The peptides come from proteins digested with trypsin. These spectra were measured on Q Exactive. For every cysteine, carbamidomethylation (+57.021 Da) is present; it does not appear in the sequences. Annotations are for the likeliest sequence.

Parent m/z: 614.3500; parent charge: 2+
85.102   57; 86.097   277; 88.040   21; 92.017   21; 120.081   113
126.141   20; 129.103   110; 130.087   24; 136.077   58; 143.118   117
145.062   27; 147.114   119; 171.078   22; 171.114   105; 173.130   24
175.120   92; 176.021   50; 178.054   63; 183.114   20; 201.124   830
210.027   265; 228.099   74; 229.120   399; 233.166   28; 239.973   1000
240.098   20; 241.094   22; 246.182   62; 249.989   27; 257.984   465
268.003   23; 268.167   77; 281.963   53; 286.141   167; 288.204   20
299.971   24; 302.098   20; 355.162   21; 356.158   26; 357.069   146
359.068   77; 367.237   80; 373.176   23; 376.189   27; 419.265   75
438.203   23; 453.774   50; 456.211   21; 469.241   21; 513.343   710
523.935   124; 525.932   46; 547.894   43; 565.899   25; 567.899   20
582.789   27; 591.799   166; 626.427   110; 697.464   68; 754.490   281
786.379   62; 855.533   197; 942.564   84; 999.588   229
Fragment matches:
| m/z | ion |
|---|---|
| 147.114 | y1 |
| 246.182 | y2 |
| 513.343 | y5 |
| 626.427 | y6 |
| 697.464 | y7 |
| 754.490 | y8 |
| 855.533 | y9 |
| 942.564 | y10 |
| 999.588 | y11 |
| 229.120 | b2 |
| 286.141 | b3 |
| 373.176 | b4 |
| 129.103 | y1-H2O |
| 130.087 | y1-NH3 |
| 419.265 | y9-H2O²⁺ |
| 355.162 | b4-H2O |
| 456.211 | b5-H2O |
| 88.040 | a1 |
| 201.124 | a2 |
| 143.118 | int. LG-CO |
| 145.062 | int. GS |
| 171.114 | int. LG |
| 268.167 | int. IPG |
| 367.237 | int. PGLV |
| 86.097 | imm L/I |
Proposed peptide: DLGSTGAIPGLVK (near certain, 99%)
Formula: C54H94N14O18 | Bonds covered: 9 of 12 | Precursor neutral mass: 1226.685 Da